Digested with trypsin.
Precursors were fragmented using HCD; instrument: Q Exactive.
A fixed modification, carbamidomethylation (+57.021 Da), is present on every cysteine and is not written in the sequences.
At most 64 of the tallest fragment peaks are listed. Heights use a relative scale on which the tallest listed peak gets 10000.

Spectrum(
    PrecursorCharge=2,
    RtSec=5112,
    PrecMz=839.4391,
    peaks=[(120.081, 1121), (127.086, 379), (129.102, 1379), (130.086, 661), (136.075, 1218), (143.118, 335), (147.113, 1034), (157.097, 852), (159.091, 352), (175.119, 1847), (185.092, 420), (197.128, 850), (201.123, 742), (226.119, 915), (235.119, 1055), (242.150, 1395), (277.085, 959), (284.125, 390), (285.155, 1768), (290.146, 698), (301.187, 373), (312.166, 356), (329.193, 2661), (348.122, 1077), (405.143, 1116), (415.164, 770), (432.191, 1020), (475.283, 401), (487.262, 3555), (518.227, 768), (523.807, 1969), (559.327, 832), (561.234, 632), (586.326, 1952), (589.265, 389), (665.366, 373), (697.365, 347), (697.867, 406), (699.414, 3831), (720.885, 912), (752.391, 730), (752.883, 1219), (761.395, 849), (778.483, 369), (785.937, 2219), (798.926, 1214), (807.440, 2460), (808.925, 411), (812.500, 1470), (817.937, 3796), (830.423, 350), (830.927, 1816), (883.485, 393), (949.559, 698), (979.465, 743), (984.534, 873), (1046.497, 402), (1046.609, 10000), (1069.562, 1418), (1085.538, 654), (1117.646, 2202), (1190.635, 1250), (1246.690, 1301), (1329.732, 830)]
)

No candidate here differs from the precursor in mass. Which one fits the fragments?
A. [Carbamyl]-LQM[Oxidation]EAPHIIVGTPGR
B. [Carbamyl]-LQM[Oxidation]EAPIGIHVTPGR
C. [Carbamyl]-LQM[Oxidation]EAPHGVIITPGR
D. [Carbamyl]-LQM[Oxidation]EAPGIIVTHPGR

A, i.e. [Carbamyl]-LQM[Oxidation]EAPHIIVGTPGR. The b and y ions that match come to 21 for A, 16 for B, 17 for C and 16 for D.

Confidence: 0.85
Labelled peaks: 129.102 = a1 | 157.097 = b1 | 175.119 = y1 | 235.119 = internal PH | 277.085 = internal M[Oxidation]E | 285.155 = b2 | 312.166 = y3-NH3 | 329.193 = y3 | 348.122 = internal M[Oxidation]EA | 405.143 = internal QM[Oxidation]E | 415.164 = b3-NH3 | 432.191 = b3 | 475.283 = y9++ | 487.262 = y5 | 523.807 = y10++ | 559.327 = y11++ | 561.234 = b4 | 586.326 = y6 | 665.366 = y13-CH4SO++ | 697.365 = y13++ | 697.867 = y13++ M+1 | 699.414 = y7 | 752.391 = b14++ | 752.883 = y14-NH3++ | 761.395 = y14++ | 807.440 = precursor-CH4SO++ | 812.500 = y8 | 830.927 = precursor-NH3++ | 949.559 = y9 | 979.465 = b8 | 1046.609 = y10 | 1117.646 = y11 | 1246.690 = y12 | 1329.732 = y13-CH4SO